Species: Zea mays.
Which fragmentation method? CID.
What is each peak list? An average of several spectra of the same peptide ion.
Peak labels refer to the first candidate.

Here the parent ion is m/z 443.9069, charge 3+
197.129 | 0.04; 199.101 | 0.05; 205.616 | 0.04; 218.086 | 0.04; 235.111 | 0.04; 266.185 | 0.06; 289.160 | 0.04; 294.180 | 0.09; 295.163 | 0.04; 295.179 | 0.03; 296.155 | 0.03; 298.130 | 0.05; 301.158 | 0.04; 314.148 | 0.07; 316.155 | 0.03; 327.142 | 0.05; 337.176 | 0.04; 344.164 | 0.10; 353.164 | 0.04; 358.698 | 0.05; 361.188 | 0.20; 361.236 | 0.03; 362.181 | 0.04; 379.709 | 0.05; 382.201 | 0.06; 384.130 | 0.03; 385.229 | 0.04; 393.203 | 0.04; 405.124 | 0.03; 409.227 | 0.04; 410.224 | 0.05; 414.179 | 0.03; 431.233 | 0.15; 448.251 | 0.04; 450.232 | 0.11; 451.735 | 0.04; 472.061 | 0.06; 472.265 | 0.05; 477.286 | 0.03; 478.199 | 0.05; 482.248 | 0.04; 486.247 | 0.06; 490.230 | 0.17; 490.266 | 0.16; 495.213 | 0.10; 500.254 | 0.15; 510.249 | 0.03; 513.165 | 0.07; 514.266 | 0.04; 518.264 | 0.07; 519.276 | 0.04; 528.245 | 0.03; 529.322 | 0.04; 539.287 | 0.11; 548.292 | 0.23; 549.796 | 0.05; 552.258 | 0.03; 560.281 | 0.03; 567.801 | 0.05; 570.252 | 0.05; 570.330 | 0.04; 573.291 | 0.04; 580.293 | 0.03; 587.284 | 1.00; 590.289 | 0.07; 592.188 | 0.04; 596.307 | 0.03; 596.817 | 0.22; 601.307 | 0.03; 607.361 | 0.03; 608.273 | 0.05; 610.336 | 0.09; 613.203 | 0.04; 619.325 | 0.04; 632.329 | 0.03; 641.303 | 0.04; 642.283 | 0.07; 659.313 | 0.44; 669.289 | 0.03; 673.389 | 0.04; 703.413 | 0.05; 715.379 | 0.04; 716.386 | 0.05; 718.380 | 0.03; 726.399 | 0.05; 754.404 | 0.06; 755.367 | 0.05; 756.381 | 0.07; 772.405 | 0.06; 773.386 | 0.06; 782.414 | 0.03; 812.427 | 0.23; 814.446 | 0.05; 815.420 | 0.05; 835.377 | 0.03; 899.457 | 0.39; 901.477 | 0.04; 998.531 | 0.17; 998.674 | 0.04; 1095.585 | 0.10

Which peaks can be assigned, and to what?
y2 +WR = 361.19, y3 +E = 490.23, y4 +P = 587.28, y5 +K = 715.38, y6 +P = 812.43, y7 +S = 899.46, y7(2+) = 450.23, y8 +V = 998.53, y9 +P = 1095.59, y9(2+) = 548.29, y10(2+) +P = 596.82, b4 = 431.23, b5 +S = 518.26, y2-NH3 = 344.16, y4-NH3 = 570.25, y9-H2O(2+) = 539.29, b5-H2O = 500.25, a5 = 490.27, internal PV = 197.13, internal PPV = 294.18, internal PPV iso1 = 295.18, b5 iso1 = 519.28

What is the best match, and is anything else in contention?
HPPVSPKPEWR
Estimated probability: 99%

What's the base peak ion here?
For m/z 587.284, the assignment is y4: the last 4 residues (PEWR), charge 1+.

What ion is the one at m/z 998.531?
That's y8 at m/z 998.531, in other words the last 8 residues (VSPKPEWR), charge 1+.

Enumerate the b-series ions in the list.
b4 and b5.

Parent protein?
Phosphoenolpyruvate carboxylase 1 (PEP1, P04711), residues 704 to 714.